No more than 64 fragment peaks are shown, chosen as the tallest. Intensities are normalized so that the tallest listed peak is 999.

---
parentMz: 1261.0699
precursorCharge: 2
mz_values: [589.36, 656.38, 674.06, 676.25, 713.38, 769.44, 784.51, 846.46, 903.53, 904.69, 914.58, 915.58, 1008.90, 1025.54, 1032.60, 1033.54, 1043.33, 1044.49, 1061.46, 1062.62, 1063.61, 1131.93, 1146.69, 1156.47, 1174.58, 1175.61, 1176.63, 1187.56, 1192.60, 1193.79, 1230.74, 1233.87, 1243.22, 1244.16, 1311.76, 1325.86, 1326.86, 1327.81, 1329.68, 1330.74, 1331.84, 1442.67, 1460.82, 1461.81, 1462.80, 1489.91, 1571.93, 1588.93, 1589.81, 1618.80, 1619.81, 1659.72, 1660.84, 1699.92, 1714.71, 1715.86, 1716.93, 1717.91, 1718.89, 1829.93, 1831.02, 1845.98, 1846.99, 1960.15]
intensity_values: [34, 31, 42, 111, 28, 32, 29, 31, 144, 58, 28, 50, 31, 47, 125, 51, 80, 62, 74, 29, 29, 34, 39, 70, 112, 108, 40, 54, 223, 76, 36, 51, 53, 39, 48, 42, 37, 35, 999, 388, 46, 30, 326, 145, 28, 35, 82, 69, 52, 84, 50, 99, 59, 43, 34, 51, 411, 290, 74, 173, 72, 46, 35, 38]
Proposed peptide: MEGGSTEIGAQMPSLEGGLSTSDMK(+8.01) - 0.90
Modifications: a heavy SILAC label on K25
Chemical formula: C95[13C]6H169N25[15N]2O41S3
Calculated mass: 2520.1273 Da
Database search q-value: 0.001
Source protein: AHNAK nucleoprotein (Ahnak, E9Q616)
Position in protein: 5028-5052
Species: Mus musculus
Order not shown by the fragments: M1-E7, P13-L15, G18-L19, T21-K25
Identified fragments:
y13: 1329.68
y17: 1716.93
y13 isotope: 1330.74
y14: 1460.82
y17 isotope: 1717.91
b12: 1192.60
y18: 1829.93
y14 isotope: 1461.81
y9: 903.53
y10: 1032.60
b12-H2O: 1174.58
y6: 676.25
y16: 1659.72
b16: 1618.80
y15-NH3: 1571.93
b12 isotope: 1193.79
b11: 1061.46
y18 isotope: 1831.02
y15: 1588.93
y16 isotope: 1660.84
y9 isotope: 904.69
y15 isotope: 1589.81
b18-NH3: 1715.86
b16 isotope: 1619.81
y13-H2O: 1311.76
b19: 1845.98
y17-NH3: 1699.92
b19 isotope: 1846.99
y5: 589.36
y8: 846.46
y14-H2O: 1442.67
b11 isotope: 1062.62

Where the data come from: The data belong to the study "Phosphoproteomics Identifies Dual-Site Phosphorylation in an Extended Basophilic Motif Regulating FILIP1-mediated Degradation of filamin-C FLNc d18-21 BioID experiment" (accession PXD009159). The sample material stems from Mus musculus. Conditions of this sample: strain: C2; material: myotubes; treatment: electrical pulse stimulation 4 h; time: differentiation day 4; extract: streptavidin pull-down of biotinylated proteins; mixed conditions: BirA* control, BirA*-FLNc d18-21 with biotin, BirA*-FLNc d18-21 without biotin. Proteins were subjected to digestion with trypsin. Measured on LTQ Orbitrap Elite. Fragment tolerance: 0.5 m/z.